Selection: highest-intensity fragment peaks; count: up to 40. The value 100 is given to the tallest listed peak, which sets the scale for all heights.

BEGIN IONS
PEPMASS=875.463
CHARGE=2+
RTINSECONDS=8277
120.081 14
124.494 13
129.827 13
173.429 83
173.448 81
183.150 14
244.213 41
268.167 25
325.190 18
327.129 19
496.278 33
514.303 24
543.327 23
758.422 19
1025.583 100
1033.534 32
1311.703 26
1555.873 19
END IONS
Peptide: NDPLGLDPGIMIPEIR, 0.90
PTMs: none
Calculated mass: 1748.9131 Da
Matched intensity: 37%
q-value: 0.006
Organism: Mus musculus
Explained peaks:
- internal-PLG, 268.167
- b3, 327.129
- internal-PLGLD, 496.278
- y4, 514.303
- y6, 758.422
- y9, 1025.583

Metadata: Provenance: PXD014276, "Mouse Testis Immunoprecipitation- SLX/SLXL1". This sample is of Mus musculus origin. Sample conditions: material: testis lysate; treatment: SLX/SLXL1 antibody immunoprecipitation. Digested with trypsin. Peptide fragmentation: HCD.